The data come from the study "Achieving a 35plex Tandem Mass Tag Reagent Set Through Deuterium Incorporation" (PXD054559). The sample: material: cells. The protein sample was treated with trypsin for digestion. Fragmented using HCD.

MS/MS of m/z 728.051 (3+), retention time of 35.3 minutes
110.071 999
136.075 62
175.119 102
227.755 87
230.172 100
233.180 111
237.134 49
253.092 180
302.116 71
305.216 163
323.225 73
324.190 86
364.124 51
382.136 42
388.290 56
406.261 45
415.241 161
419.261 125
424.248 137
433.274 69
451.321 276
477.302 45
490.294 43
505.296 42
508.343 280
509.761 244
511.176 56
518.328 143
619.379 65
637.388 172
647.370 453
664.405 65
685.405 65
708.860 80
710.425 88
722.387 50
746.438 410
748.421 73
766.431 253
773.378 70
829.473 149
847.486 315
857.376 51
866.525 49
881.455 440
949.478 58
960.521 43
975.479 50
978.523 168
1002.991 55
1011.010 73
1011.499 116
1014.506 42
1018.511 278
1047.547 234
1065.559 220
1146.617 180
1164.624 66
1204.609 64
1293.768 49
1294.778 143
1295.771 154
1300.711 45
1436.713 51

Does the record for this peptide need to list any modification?
Yes, it has a TMTpro tag on the N-terminus and a TMTpro tag on K14.

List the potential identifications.
(+304.21)-NVEVTMSVHDEEGK(+304.21), probability 99%

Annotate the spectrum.
110.071: immonium H | 647.370: b3 | 881.455: y5 | 746.438: b4 | 847.486: b5 | 508.343: y2 | 1018.511: y6 | 451.321: y1 | 766.431: y4 | 509.761: y6^2 | 1047.547: b7-H2O | 1065.559: b7 | 253.092: internal-HD | 1146.617: b8-H2O | 637.388: y3 | 978.523: b6 | 305.216: intact tag | 829.473: b5-H2O | 518.328: b2 | 419.261: b1 | 708.860: b10^2 | 748.421: y4-H2O | 773.378: b11^2 | 1164.624: b8 | 619.379: a3 | 1204.609: y8 | 511.176: internal-HDEE | 364.124: internal-HDE-H2O | 1436.713: y10 | 237.134: internal-VH | 960.521: b6-H2O | 382.136: internal-HDE

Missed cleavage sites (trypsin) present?
The peptide contains none.